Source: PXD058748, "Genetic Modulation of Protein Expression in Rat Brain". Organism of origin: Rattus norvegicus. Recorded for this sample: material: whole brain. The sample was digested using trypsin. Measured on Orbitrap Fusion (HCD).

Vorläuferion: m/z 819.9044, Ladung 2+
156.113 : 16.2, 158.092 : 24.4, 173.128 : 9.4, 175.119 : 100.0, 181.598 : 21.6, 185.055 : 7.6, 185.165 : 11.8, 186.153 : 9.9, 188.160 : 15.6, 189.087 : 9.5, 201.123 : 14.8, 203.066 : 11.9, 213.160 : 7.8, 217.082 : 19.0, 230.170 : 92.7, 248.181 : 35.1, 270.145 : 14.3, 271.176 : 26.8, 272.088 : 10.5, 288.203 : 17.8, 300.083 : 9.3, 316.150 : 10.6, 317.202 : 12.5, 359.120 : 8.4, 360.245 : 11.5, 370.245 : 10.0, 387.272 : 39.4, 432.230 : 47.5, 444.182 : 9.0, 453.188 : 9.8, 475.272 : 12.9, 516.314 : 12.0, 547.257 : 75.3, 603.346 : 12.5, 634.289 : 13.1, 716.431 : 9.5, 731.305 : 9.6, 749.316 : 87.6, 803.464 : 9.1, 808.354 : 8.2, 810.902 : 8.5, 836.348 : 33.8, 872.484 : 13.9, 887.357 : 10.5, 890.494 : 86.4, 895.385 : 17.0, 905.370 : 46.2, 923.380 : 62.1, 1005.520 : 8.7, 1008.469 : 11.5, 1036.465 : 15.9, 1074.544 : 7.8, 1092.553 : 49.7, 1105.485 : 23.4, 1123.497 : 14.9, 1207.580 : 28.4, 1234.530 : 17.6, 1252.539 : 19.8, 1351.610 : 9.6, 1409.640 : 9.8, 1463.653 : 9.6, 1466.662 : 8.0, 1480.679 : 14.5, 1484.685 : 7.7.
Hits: {"(+229.16)-SDDSDSSLSEVLR": 0.99}
Mods: a TMT 6/10/11-plex tag on the N-terminus; Elemental formula: C63[13C]4H112N17[15N]O29; Theoretical neutral mass: 1637.7947 Da; Intensity explained: 83%; Bonds covered: 12 of 12; From protein: Kinesin-like protein KIF21B (Kif21b, F1M5N7); Protein's organism: Rattus norvegicus; Measured neutral mass: 1637.794 Da; Residues the ladder does not order: none
Labelled peaks:
- y(1)-NH3, 158.092
- int. SL-CO, 173.128
- y(1), 175.119
- int. DS-H2O, 185.055
- int. VL-CO, 185.165
- int. SE-CO, 189.087
- int. SL, 201.123
- int. DS, 203.066
- int. VL, 213.160
- int. SE, 217.082
- intact tag, 230.170
- y(2)-NH3, 271.176
- y(2), 288.203
- int. SEV, 316.150
- b(1), 317.202
- y(3)-NH3, 370.245
- y(3), 387.272
- b(2), 432.230
- y(4), 516.314
- b(3), 547.257
- y(5), 603.346
- b(4), 634.289
- y(6), 716.431
- b(5)-H2O, 731.305
- b(5), 749.316
- y(7), 803.464
- a(6), 808.354
- parent-H2O^2, 810.902
- b(6), 836.348
- y(8)-H2O, 872.484
- y(8), 890.494
- a(7), 895.385
- b(7)-H2O, 905.370
- b(7), 923.380
- y(9), 1005.520
- a(8), 1008.469
- b(8), 1036.465
- y(10)-H2O, 1074.544
- y(10), 1092.553
- b(9)-H2O, 1105.485
- b(9), 1123.497
- y(11), 1207.580
- b(10)-H2O, 1234.530
- b(10), 1252.539
- b(11), 1351.610